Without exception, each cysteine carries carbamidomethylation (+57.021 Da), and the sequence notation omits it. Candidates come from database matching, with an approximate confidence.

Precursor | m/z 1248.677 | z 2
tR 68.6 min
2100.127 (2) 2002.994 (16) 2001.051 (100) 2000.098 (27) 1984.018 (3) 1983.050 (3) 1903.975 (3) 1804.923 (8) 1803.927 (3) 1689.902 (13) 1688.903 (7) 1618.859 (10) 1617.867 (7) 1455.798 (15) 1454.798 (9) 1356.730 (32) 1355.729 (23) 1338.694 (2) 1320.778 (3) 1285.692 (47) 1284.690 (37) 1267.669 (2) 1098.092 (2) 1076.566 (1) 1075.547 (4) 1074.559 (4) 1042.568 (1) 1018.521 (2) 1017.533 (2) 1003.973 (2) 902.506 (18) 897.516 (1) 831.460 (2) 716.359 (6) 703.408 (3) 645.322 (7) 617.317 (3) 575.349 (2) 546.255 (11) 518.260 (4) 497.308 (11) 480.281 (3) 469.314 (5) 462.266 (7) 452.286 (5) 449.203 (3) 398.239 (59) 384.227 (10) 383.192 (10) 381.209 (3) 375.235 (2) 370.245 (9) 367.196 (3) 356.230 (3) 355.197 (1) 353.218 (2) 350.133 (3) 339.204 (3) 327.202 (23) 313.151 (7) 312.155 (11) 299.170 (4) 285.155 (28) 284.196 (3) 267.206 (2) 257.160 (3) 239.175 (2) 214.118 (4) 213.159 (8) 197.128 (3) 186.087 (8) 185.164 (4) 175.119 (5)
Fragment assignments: 175.119 -> y1 +R; 375.235 -> y3 +SL; 462.266 -> y4 +S; 575.349 -> y5 +I; 703.408 -> y6 +Q; 831.460 -> y7 +Q; 902.506 -> y8 +A; 1017.533 -> y9 +D; 1074.559 -> y10 +G; 1284.690 -> y12 +PL; 1355.729 -> y13 +A; 1454.798 -> y14 +V; 1617.867 -> y15 +Y; 1688.903 -> y16 +A; 1803.927 -> y17 +D; 213.159 -> b2 +IV; 327.202 -> b3 +N; 398.239 -> b4 +A; 497.308 -> b5 +V; 1042.568 -> b10; 1267.669 -> y12-NH3; 1338.694 -> y13-NH3; 1076.566 -> y21-H2O++; 381.209 -> b4-NH3; 480.281 -> b5-NH3; 1903.975 -> b19-H2O; 185.164 -> a2; 370.245 -> a4; 469.314 -> a5; 285.155 -> internal-VNA; 312.155 -> internal-PVD; 339.204 -> internal-APLG; 350.133 -> internal-DAY; 383.192 -> internal-PVDA; 384.227 -> internal-VNAV; 449.203 -> internal-VDAY; 546.255 -> internal-PVDAY; 645.322 -> internal-PVDAYV; 1285.692 -> y12 iso1; 1356.730 -> y13 iso1; 1618.859 -> y15 iso1; 1689.902 -> y16 iso1
Assignment: IVNAVPVDAYVAPLGDAQQISSLR
Posterior probability: 0.99
Other possibilities: -
Mods: none
Elemental formula: C111H182N30O35
Calculated monoisotopic mass: 2495.3384 Da
Explained intensity: 64%
Taxon: Phaeodactylum tricornutum
Measured neutral mass: 2495.339 Da
Stretches of unproven order: I1-V2, P6-V7, P13-L14, S22-L23

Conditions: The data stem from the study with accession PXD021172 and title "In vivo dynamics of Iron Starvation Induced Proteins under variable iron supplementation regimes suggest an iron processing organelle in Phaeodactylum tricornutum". Sample origin: Phaeodactylum tricornutum. Recorded for this sample: material: cells. Cleavage enzyme: trypsin. The instrument used was Q Exactive Plus.